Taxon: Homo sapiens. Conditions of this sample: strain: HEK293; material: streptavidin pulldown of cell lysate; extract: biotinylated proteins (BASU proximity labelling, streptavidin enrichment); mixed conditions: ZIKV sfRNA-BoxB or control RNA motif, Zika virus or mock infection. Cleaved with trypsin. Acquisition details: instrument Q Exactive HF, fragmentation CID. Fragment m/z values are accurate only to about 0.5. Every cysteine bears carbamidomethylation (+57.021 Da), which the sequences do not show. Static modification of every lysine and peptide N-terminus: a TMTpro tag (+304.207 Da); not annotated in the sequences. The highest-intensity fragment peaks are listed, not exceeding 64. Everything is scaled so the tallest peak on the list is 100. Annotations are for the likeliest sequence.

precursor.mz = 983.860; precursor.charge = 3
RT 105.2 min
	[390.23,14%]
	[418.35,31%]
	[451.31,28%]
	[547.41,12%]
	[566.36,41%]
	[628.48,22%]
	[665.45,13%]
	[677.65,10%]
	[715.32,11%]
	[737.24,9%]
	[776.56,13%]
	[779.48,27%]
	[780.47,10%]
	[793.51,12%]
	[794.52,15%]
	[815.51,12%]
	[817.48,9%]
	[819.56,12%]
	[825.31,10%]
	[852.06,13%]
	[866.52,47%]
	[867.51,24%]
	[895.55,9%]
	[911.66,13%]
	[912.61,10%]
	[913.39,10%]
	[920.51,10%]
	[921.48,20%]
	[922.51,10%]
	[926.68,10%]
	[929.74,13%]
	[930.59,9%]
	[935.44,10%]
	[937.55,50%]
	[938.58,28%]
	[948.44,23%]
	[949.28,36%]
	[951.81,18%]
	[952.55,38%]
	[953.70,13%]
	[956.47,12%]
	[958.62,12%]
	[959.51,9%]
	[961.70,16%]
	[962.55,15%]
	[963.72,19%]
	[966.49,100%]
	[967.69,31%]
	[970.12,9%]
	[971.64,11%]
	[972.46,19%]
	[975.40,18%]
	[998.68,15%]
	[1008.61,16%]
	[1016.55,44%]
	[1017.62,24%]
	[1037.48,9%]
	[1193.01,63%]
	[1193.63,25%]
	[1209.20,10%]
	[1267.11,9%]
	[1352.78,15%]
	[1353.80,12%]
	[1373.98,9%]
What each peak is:
y1 451.31
y2 566.36
y3 665.45
y4 779.48
y5 866.52
y6 937.55
y7 1008.61
y23 2+ 1267.11
b1 418.35
b3 628.48
b7 1016.55
b11 1352.78
b16 2+ 921.48
b17 2+ 971.64
b22 2+ 1193.01
y6-NH3 920.51
y9-NH3 1193.63
y4 2+ or a1 390.23
y4 M+1 780.47
y5 M+1 867.51
y6 M+1 938.58
b7 M+1 1017.62
b11 M+1 1353.80
Interpretation: LPISVDSPPAAADSNTTAASNVDK (near certain)
Modifications: only the fixed ones; Share of listed intensity explained: 47%; Backbone bonds with an ion: 12 of 23; Protein's organism: Homo sapiens; Precursor neutral mass: 2948.558 Da; Order not fixed by the main ion series: P2-I3, S4-S7, P8-A11, A12-T16